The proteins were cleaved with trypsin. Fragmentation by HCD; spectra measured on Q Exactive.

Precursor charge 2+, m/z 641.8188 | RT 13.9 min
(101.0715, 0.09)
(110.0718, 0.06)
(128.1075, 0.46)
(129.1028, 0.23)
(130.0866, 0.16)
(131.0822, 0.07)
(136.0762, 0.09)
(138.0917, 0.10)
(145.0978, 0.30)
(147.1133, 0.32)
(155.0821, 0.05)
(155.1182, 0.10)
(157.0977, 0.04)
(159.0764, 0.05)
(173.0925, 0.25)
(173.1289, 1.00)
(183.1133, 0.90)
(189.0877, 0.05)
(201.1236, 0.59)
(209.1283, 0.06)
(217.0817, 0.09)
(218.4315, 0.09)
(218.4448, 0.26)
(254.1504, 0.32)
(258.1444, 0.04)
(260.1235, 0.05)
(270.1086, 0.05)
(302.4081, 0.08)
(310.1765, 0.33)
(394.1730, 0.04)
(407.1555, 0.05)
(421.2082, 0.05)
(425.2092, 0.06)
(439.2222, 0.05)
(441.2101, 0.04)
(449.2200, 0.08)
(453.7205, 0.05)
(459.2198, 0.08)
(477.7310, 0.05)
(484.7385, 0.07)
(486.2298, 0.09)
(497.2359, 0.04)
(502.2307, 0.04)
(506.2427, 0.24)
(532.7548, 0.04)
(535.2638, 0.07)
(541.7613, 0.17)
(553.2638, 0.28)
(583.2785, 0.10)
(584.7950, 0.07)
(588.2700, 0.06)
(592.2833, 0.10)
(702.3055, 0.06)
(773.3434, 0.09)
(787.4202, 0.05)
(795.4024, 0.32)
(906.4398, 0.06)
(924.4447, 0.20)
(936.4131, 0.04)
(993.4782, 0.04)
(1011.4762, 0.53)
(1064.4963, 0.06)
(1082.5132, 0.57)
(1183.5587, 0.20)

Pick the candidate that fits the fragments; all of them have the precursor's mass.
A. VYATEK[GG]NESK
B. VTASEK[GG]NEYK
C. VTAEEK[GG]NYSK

VTASEK[GG]NEYK (B). Count of matched b and y ions: 3 for A, 13 for B and 8 for C.

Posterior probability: 99%
What each peak is: 129.1028 is y1-H2O | 130.0866 is y1-NH3 | 131.0822 is internal AS-CO | 136.0762 is imm(Y) | 145.0978 is internal TA-CO | 147.1133 is y1 | 155.0821 is internal TA-H2O | 159.0764 is internal AS | 173.0925 is internal TA | 173.1289 is a2 | 183.1133 is b2-H2O | 189.0877 is internal SE-CO | 201.1236 is b2 | 217.0817 is internal SE | 254.1504 is b3-H2O | 260.1235 is internal TAS | 310.1765 is y2 | 407.1555 is internal NEY | 421.2082 is y3-H2O | 439.2222 is y3 | 441.2101 is internal SEK[GG]-H2O | 453.7205 is y6-H2O^2+ | 459.2198 is internal SEK[GG] | 486.2298 is internal EK[GG]N | 497.2359 is y7-H2O^2+ | 506.2427 is y7^2+ | 532.7548 is y8-H2O^2+ | 541.7613 is y8^2+ | 553.2638 is y4 | 583.2785 is y9-H2O^2+ | 592.2833 is y9^2+ | 795.4024 is y5 | 906.4398 is y6-H2O | 924.4447 is y6 | 1011.4762 is y7 | 1064.4963 is y8-H2O | 1082.5132 is y8 | 1183.5587 is y9